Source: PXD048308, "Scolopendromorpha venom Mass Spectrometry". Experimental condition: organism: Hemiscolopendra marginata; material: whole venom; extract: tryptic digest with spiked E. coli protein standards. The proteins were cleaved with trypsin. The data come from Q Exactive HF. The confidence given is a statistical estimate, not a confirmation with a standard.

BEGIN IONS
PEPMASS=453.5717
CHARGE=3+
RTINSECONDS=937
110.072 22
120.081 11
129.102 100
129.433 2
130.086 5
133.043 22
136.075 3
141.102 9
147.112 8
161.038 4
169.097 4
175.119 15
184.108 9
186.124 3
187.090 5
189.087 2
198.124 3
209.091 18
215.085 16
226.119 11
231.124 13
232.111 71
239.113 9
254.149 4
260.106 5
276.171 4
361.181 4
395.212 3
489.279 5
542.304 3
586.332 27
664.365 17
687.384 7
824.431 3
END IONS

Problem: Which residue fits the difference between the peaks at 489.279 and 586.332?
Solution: Here the gap is 97.053, a match for proline (P) with its residue mass of 97.053.

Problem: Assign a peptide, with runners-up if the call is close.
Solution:
* C[+57.0215]VFKHTPKGER, probability 99%

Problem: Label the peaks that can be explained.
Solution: {"immonium H": 110.072, "immonium F": 120.081, "a1+": 133.043, "y1+": 175.119, "internal KG": 186.124, "a2+": 232.111, "internal HT": 239.113, "b2+": 260.106, "internal FK": 276.171, "y3+": 361.181, "y4+": 489.279, "y5+": 586.332, "y6+": 687.384, "y7+": 824.431}

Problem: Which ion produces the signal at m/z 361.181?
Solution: mz=361.181; ion=y3+; description=the last 3 residues (GER), charge 1+

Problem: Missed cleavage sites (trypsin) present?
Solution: Missed cleavages: 2; C-terminal to K4 and K8.